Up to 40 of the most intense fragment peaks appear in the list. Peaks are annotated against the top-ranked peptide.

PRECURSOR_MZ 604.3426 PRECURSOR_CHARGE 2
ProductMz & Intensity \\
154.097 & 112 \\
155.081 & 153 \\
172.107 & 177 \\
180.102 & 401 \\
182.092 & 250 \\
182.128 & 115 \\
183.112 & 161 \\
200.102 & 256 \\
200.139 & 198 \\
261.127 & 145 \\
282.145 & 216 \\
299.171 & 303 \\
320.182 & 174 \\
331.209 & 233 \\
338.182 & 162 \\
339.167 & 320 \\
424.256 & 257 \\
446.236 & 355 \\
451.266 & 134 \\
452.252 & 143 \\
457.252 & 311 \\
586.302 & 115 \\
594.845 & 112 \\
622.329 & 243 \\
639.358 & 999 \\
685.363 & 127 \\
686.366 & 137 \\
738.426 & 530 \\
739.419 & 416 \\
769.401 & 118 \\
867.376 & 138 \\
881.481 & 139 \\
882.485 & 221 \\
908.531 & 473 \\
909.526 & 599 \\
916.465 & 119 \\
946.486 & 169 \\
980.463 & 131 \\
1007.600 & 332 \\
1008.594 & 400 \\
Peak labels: no assignments
Rank 1: no peptide assigned

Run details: This one is from Mycobacterium tuberculosis H37Rv. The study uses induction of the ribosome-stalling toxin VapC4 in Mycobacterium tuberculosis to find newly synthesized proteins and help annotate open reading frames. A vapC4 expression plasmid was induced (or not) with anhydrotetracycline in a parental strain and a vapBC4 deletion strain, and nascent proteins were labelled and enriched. Protein cleavage by trypsin. Which instrument? Orbitrap Eclipse.